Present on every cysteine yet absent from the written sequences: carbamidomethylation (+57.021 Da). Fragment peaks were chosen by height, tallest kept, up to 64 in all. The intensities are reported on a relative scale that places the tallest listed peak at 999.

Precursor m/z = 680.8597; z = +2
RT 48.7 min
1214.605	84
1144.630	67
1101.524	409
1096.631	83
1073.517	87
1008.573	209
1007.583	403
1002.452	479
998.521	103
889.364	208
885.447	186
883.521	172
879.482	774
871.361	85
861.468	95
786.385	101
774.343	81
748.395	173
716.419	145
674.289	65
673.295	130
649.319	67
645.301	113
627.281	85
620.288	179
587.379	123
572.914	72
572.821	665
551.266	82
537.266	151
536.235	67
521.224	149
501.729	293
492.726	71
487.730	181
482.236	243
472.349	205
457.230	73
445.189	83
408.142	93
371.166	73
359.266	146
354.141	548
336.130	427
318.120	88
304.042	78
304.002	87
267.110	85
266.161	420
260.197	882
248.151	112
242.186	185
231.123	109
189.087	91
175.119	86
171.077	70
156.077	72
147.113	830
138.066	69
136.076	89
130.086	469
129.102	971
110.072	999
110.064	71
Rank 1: SEHKYEDLVLK (confident)
Monoisotopic mass: 1359.7034 Da
Backbone bonds with an ion: 9 of 10
Neutral mass: 1359.705 Da
Order not shown by the fragments: S1-E2
Marked peaks:
- immonium H, 110.072
- y1-18, 129.102
- y1-17, 130.086
- immonium Y, 136.076
- y1, 147.113
- a2, 189.087
- y2-18, 242.186
- y2, 260.197
- int. HK, 266.161
- int. EH, 267.110
- b3-18, 336.130
- b3, 354.141
- y3, 359.266
- int. YED, 408.142
- b7^2, 445.189
- int. EDLV, 457.230
- y4, 472.349
- b4, 482.236
- b8-18^2, 492.726
- b8^2, 501.729
- int. YEDL, 521.224
- int. KYED, 536.235
- b9^2, 551.266
- y9^2, 572.821
- y5, 587.379
- b5, 645.301
- y6, 716.419
- b6, 774.343
- y7-18, 861.468
- b7-18, 871.361
- y7, 879.482
- b7, 889.364
- b8, 1002.452
- y8, 1007.583
- b9, 1101.524
- y9, 1144.630
- b10, 1214.605

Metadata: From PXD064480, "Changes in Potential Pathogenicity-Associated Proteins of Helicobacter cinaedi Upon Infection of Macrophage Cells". The sample derives from Helicobacter cinaedi CCUG 18818 = ATCC BAA-847. The digestion used trypsin. The peptides were measured on Q Exactive HF.